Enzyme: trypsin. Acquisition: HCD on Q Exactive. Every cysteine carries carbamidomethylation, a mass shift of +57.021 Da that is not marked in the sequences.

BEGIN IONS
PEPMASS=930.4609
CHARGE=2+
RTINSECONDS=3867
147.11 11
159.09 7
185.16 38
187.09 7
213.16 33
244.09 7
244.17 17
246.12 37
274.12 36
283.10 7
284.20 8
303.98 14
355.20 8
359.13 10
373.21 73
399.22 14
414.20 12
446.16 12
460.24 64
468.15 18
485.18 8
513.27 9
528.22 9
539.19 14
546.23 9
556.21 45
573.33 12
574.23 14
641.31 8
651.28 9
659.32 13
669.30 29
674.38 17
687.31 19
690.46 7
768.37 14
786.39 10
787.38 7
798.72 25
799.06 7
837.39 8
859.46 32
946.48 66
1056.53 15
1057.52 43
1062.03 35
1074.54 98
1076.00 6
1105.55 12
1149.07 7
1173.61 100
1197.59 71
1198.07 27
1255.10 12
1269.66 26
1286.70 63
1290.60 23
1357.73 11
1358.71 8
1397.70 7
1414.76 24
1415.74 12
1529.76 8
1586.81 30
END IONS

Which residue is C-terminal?
Lysine [K].

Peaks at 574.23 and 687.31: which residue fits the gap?
For a gap of 113.08, the match is leucine or isoleucine (L/I), with residue mass 113.08.

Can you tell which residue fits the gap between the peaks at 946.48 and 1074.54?
Delta = 128.06; match: glutamine (Q) (residue mass 128.06).

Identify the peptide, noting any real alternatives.
SWGDGALVQSGQTLSPEK, 0.99

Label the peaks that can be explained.
- y1, 147.11
- Imm-W, 159.09
- LV-28 internal, 185.16
- LV internal, 213.16
- DGA internal, 244.09
- a2, 246.12
- b2, 274.12
- ALV internal, 284.20
- y3-18, 355.20
- WGD internal, 359.13
- y3, 373.21
- TLSP internal, 399.22
- b4, 446.16
- y4, 460.24
- b5-18, 485.18
- a6, 546.23
- b6-18, 556.21
- y5, 573.33
- b6, 574.23
- a7, 659.32
- b7-18, 669.30
- y6, 674.38
- b7, 687.31
- b8-18, 768.37
- b8, 786.39
- y8, 859.46
- y9, 946.48
- y10-18, 1056.53
- y10-17, 1057.52
- y10, 1074.54
- y11, 1173.61
- y12-17, 1269.66
- y12, 1286.70
- y13, 1357.73
- y14, 1414.76
- y15, 1529.76
- y16, 1586.81

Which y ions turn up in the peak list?
y1, y3, y4, y5, y6, y8, y9, y10, y11, y12, y13, y14, y15 and y16.

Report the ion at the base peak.
That peak, m/z 1173.61, is y11: the last 11 residues (VQSGQTLSPEK), charge 1+.